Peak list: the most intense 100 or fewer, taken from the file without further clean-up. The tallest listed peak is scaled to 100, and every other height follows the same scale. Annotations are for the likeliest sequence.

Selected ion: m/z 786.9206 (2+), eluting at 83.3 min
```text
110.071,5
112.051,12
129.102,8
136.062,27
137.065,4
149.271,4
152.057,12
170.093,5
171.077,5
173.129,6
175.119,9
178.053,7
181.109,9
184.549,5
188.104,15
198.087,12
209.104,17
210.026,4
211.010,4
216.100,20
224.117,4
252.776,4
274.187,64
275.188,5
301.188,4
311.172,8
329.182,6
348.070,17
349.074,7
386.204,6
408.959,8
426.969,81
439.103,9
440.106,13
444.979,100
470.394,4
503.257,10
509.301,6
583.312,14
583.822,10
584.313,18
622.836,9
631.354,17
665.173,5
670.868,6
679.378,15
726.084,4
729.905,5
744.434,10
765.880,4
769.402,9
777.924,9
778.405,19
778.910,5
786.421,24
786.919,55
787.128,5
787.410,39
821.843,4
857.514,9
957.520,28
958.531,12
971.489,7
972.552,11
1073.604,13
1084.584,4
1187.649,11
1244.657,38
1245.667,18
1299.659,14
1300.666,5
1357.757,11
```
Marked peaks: y1 +R = 175.119; y2 +V = 274.187; y4 +ND = 503.257; y5 +K = 631.354; y6 +I = 744.434; y7 +I = 857.514; y8 +D = 972.552; y9 +T = 1073.604; y10 +N = 1187.649; y11 +G = 1244.657; y11^2 = 622.836; y12 +L = 1357.757; y12^2 = 679.378; y13^2 +T = 729.905; b2 +NT = 216.100; b3 +L = 329.182; b4 +G = 386.204; b12 = 1299.659; y12-NH3^2 = 670.868; b2-H2O = 198.087; b3-H2O = 311.172; b11-H2O^2 = 583.822; b11-NH3^2 = 584.313; a2 = 188.104; a3 = 301.188; parent-H2O^2 = 777.924; parent-NH3^2 = 778.405; parent^2 = 786.919; y2 M+1 = 275.188; parent-NH3^2 M+1 = 778.910; y11 M+1 = 1245.667; b12 M+1 = 1300.666
Shortlist:
1. NTLGNTDIIKNDVR | confident
Chemical formula: C65H113N21O24 | Mass error: -0.1 ppm | Intensity explained: 46% | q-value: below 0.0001 | From protein: Trigger factor (tig, P66934) | Location: 399-412 | Protein's organism: Staphylococcus aureus | Precursor neutral mass: 1571.827 Da

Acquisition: Source organism: Staphylococcus aureus. The study examines how the atypical small RNA RsaC of Staphylococcus aureus controls the oxidative stress response, manganese import and nutritional immunity. Label-free proteomics compared cytoplasmic proteins of tested strains grown for 6 h in BHI or in manganese-depleted (chelex-treated) BHI with or without added MnCl2. The protease used was trypsin.